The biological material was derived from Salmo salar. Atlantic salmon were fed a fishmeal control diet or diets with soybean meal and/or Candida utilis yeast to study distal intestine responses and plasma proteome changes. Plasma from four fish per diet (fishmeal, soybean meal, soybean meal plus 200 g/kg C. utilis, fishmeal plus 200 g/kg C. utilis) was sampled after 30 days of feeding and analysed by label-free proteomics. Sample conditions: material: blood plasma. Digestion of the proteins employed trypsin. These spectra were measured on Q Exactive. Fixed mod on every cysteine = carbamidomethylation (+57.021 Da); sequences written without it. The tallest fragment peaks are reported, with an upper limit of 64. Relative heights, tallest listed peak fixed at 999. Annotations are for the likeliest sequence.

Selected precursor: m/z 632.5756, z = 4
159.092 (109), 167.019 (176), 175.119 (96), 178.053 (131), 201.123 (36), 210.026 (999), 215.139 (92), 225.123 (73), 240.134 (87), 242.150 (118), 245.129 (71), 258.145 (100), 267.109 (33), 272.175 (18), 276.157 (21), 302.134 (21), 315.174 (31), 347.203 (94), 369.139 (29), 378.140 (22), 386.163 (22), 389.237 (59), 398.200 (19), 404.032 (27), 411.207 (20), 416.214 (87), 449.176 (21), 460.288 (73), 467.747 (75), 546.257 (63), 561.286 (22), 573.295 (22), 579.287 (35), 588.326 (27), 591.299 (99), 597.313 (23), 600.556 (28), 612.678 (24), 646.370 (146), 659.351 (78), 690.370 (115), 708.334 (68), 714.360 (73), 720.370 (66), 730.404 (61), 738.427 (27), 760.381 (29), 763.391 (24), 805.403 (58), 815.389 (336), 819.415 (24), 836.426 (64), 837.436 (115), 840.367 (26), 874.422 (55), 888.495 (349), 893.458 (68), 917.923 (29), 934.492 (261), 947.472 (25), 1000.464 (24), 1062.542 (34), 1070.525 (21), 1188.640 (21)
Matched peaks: 276.157 [y2 +EK], 389.237 [y3 +I], 591.299 [y5 +SD], 690.370 [y6 +V], 837.436 [y7 +F], 934.492 [y8 +P], 467.747 [y8^2], 597.313 [y10^2 +MK], 805.403 [y20^3], 242.150 [b2 +IQ], 579.287 [b5 +EHA], 708.334 [b6 +E], 836.426 [b7 +K], 258.145 [y2-18], 573.295 [y5-18], 1070.525 [y18-17^2], 225.123 [b2-17], 561.286 [b5-18], 819.415 [b7-17], 302.134 [int VSD], 546.257 [int PFVSD]
Suggested sequence: IQEHAEKIQEQMKPFVSDIEK
Chance of being right: 99%
Calculated monoisotopic mass: 2526.2788 Da
Matched intensity: 28%
Cleavages seen: 12 of 20
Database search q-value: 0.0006
Species: Salmo salar
Observed mass: 2526.273 Da
Order taken from the database: E3-A5, I8-Q11, M12-K13, S17-D18, E20-K21